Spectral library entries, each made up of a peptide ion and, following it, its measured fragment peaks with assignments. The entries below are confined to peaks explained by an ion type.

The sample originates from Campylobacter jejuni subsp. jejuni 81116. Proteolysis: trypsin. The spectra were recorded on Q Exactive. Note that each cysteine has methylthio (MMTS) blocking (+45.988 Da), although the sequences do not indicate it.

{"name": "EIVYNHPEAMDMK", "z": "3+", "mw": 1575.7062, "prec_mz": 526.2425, "mz": [102.055, 104.053, 110.072, 130.085, 136.076, 147.113, 243.134, 278.150, 298.140, 393.180, 415.174, 544.207, 595.258, 618.260, 821.351], "intensity": [18, 23, 100, 37, 71, 54, 15, 73, 19, 10, 28, 39, 15, 15, 80], "ann": ["a1", "imm M", "imm H", "y1-NH3", "imm Y", "y1", "b2", "y2", "internal PEA", "y3", "internal YNH", "internal PEAMD", "y5", "y10^2", "y7"]}
Chance of being right: 0.99

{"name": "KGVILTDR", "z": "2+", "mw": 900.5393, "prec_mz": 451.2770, "mz": [175.119, 186.122, 244.132, 273.122, 285.192, 374.170, 391.194, 442.766, 504.277, 617.363, 773.451], "intensity": [66, 15, 12, 9, 8, 11, 14, 9, 43, 46, 100], "ann": ["y1", "b2", "y4-NH3^2", "y2-NH3", "b3", "y3-NH3", "y3", "p-NH3^2", "y4", "y5", "y7"]}
Chance of being right: 0.99

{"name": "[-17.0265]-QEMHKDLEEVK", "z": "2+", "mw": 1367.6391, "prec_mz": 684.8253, "mz": [110.072, 130.084, 147.114, 246.178, 357.207, 481.187, 499.271, 509.189, 637.278, 732.375, 752.295, 860.474, 994.429, 1123.471, 1222.540], "intensity": [94, 73, 100, 48, 20, 29, 18, 32, 19, 22, 23, 25, 26, 37, 17], "ann": ["imm H", "y1-NH3", "y1", "y2", "y3-H2O", "a4", "y8^2", "b4", "b5", "y6", "b6", "y7", "b8", "b9", "b10"]}
Chance of being right: 0.99